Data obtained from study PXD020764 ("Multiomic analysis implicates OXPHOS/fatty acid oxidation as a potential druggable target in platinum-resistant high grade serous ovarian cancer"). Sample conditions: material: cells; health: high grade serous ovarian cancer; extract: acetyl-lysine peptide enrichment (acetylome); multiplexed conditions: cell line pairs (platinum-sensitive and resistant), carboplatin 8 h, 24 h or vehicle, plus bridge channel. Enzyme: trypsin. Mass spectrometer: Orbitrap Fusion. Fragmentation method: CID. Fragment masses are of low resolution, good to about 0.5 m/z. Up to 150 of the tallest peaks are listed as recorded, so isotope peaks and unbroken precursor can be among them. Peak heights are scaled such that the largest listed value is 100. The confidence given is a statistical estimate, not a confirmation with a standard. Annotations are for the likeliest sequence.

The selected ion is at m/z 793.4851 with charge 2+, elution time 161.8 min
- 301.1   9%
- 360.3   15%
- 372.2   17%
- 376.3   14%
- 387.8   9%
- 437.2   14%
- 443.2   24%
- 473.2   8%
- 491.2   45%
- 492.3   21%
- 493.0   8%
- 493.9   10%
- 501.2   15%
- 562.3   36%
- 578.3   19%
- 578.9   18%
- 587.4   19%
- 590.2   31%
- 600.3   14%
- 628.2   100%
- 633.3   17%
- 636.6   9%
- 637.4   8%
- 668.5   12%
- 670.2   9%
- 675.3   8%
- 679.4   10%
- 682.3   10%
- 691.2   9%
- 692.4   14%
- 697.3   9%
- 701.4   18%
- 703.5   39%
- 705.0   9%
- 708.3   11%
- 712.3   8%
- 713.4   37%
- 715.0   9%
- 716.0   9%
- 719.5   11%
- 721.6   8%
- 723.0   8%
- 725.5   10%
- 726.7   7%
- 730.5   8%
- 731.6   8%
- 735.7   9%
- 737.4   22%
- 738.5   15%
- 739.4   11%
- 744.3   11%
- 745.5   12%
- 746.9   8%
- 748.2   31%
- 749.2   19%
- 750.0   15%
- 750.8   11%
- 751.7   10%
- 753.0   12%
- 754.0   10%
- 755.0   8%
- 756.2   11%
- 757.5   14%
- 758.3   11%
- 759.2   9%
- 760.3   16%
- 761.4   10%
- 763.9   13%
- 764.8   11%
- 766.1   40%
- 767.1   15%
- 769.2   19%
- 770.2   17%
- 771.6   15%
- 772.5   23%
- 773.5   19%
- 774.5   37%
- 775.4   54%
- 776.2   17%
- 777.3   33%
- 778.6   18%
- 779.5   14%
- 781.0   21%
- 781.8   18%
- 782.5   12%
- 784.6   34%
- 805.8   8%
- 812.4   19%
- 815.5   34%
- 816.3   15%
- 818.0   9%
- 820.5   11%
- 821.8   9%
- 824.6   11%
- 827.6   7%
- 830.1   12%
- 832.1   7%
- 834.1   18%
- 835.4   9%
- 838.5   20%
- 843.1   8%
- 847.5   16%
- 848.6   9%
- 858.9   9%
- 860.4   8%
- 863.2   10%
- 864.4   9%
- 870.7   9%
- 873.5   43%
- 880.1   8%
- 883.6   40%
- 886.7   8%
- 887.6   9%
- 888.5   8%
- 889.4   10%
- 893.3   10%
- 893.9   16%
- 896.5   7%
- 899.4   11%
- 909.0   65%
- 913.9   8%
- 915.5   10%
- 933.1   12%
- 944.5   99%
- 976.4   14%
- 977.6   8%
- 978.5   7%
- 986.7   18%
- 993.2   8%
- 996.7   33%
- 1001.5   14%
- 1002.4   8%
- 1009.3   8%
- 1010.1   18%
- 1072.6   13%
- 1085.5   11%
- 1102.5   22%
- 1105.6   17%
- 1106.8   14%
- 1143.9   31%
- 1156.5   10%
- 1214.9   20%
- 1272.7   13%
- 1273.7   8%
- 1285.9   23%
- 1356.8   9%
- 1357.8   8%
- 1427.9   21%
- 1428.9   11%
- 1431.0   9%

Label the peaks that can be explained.
501.2 = y5 | 600.3 = y6 +V | 713.4 = y7 +L | 812.4 = y8 +V | 883.6 = y9 +A | 996.7 = y10 +L | 1143.9 = y11 +F | 1214.9 = y12 +A | 1285.9 = y13 +A | 301.1 = b1 +(tmt)-A | 372.2 = b2 +A | 443.2 = b3 +A | 590.2 = b4 +F | 703.5 = b5 +L | 774.5 = b6 +A | 873.5 = b7 +V | 986.7 = b8 +L | 784.6 = precursor-H2O++

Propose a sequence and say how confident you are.
(tmt)-AAAFLAVLVASAPR
Estimated confidence: very strong

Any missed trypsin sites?
Count: 0.

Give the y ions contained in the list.
y5, y6, y7, y8, y9, y10, y11, y12 and y13.

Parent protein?
Beta-1,3-galactosyltransferase 6 (B3GALT6, Q96L58), residues 55 to 68.

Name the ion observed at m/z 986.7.
The peak at m/z 986.7 is assigned to b8, which represents the first 8 residues (AAAFLAVL), charge 1+.